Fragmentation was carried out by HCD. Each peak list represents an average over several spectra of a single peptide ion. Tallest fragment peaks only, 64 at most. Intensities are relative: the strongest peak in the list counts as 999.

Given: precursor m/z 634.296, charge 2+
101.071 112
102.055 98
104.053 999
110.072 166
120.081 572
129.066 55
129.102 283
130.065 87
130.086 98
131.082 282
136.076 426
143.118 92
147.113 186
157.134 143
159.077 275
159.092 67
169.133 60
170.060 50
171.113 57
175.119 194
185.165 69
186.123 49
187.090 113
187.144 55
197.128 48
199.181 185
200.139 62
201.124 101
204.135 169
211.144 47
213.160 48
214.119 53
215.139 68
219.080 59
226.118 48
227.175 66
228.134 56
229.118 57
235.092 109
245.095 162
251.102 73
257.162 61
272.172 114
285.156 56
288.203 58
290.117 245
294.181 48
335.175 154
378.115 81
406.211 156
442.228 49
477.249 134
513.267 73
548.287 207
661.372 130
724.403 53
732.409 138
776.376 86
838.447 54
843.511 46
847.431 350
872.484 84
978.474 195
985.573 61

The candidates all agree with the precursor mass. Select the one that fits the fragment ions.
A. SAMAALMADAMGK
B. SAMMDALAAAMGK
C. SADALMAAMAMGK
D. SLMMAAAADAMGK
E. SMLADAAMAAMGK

Answer: B

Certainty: 0.99
Assigned peaks: 104.053 -> imm. M; 847.431 -> y9; 129.102 -> y1-H2O; 131.082 -> a2; 159.077 -> b2; 290.117 -> b3; 548.287 -> y6; 978.474 -> y10; 147.113 -> y1; 204.135 -> y2; 406.211 -> y4; 335.175 -> y3; 732.409 -> y8; 477.249 -> y5; 661.372 -> y7; 130.086 -> y1-NH3; 378.115 -> MMD internal; 214.119 -> AAA internal; 186.123 -> y2-H2O